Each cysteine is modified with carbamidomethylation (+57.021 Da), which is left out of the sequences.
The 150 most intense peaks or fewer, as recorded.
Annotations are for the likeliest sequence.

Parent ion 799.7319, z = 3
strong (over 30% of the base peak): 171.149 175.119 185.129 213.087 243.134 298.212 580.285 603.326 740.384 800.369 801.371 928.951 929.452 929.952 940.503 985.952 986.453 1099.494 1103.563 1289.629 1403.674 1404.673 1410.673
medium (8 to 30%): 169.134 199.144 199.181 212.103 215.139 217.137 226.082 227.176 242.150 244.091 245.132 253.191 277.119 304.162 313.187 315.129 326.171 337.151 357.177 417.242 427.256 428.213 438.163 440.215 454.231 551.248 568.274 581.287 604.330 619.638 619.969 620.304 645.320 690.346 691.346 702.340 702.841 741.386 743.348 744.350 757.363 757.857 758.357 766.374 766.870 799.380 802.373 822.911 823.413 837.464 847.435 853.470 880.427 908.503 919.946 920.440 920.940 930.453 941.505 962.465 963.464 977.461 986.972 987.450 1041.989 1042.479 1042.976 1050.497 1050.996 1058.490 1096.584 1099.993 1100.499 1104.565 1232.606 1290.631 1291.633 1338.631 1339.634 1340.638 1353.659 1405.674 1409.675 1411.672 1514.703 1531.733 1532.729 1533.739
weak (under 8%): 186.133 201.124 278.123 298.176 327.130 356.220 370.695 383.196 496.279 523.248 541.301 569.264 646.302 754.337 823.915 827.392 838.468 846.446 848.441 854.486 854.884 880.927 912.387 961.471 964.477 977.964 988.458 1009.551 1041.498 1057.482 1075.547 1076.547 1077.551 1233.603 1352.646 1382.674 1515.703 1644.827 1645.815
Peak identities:
  175.119 y1 +R
  304.162 y2 +E
  417.242 y3 +L
  603.326 y4 +W
  740.384 y5 +H
  370.695 y5 2+
  853.470 y6 +I
  940.503 y7 +S
  1103.563 y8 +Y
  1232.606 y9 +E
  1289.629 y10 +G
  645.320 y10 2+
  1403.674 y11 +N
  702.340 y11 2+
  1531.733 y12 +Q
  766.374 y12 2+
  1644.827 y13 +I
  822.911 y13 2+
  880.427 y14 2+ +D
  928.951 y15 2+ +P
  1050.497 y17 2+ +EN
  185.129 b2 +AL
  298.212 b3 +I
  427.256 b4 +E
  541.301 b5 +N
  1514.703 y12-NH3
  757.363 y12-H2O 2+
  757.857 y12-NH3 2+
  919.946 y15-H2O 2+
  920.440 y15-NH3 2+
  977.461 y16-NH3 2+
  1041.498 y17-H2O 2+
  1041.989 y17-NH3 2+
  199.181 int(LI-CO)
  201.124 int(SI)
  212.103 int(NP)
  213.087 int(PD)
  215.139 int(IE-CO)
  226.082 int(EN-H2O)
  227.176 int(LI)
  242.150 int(IQ)
  243.134 int(IE)
  244.091 int(EN)
  326.171 int(PDI)
  327.130 int(NPD)
  356.220 int(LIE)
  357.177 int(IEN)
  440.215 int(NPDI)
  454.231 int(IENP)
  568.274 int(PDIQN)
  186.133 b2 isotope
  604.330 y4 isotope
  702.841 y11 2+ isotope
  741.386 y5 isotope
  758.357 y12-NH3 2+ isotope
  766.870 y12 2+ isotope
  823.413 y13 2+ isotope
  823.915 y13 2+ 2nd isotope
  880.927 y14 2+ isotope
  920.940 y15-NH3 2+ isotope
  929.452 y15 2+ isotope
  929.952 y15 2+ 2nd isotope
  930.453 y15 2+ 3rd isotope
  941.505 y7 isotope
  977.964 y16-NH3 2+ isotope
  1050.996 y17 2+ isotope
  1104.565 y8 isotope
  1233.603 y9 isotope
  1290.631 y10 isotope
  1291.633 y10 2nd isotope
  1404.673 y11 isotope
  1405.674 y11 2nd isotope
  1515.703 y12-NH3 isotope
  1532.729 y12 isotope
  1533.739 y12 2nd isotope
Sequence: ALIENPDIQNGEYSIHWLER
Reliability: 99%
Mods: none; Elemental formula: C107H161N29O34; Calculated monoisotopic mass: 2396.1761 Da; Mass error: -0.9 ppm

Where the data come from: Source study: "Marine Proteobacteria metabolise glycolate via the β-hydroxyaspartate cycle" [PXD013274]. The sample was obtained from Paracoccus denitrificans PD1222. The proteins underwent trypsin digestion. Spectra from Q Exactive.